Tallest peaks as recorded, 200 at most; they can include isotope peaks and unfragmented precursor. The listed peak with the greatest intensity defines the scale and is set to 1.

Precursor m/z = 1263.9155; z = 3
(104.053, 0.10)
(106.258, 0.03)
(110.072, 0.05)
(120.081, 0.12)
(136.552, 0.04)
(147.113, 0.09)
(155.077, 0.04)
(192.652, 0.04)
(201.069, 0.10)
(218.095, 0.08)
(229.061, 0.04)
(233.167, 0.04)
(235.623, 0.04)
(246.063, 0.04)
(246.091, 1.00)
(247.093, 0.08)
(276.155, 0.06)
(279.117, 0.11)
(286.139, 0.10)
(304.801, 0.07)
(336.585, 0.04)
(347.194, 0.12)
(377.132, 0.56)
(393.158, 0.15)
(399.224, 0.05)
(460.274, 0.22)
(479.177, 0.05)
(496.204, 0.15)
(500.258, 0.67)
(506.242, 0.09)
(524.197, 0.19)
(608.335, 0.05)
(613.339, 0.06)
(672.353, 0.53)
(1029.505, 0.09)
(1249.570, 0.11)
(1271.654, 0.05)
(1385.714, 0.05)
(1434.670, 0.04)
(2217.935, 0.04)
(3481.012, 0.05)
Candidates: {"MNMFIGDILEEYNQNDWYELNKDELPDLAEK": "probable, 90%"}
Modified residues: none; Calculated monoisotopic mass: 3788.7226 Da; Explained intensity: 71%; Cleavages seen: 11 of 30; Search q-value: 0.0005; Species: Bacillus subtilis; Neutral mass: 3788.725 Da; Residues whose order the peaks leave open: M1-N2, I5-I8, L9-L20, N21-K22, D23-L25, P26-D27
Peak assignments:
104.053: immonium M
120.081: immonium F
147.113: y(1)
218.095: a(2)
229.061: b(2)-NH3
246.091: b(2)
247.093: b(2) isotope
276.155: y(2)
279.117: int. MF
286.139: int. IGD
347.194: y(3)
377.132: b(3)
393.158: int. NMF
399.224: int. IGDI
460.274: y(4)
496.204: a(4)
506.242: int. NMFI
524.197: b(4)
672.353: y(6)
1029.505: y(9)
1271.654: y(11)
1434.670: y(23)++

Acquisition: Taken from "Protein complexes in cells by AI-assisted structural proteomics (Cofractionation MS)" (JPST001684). Material from Bacillus subtilis subsp. subtilis str. 168 was analysed. The sample: strain: 168. Proteolysis was carried out with trypsin. MS instrument: Q Exactive.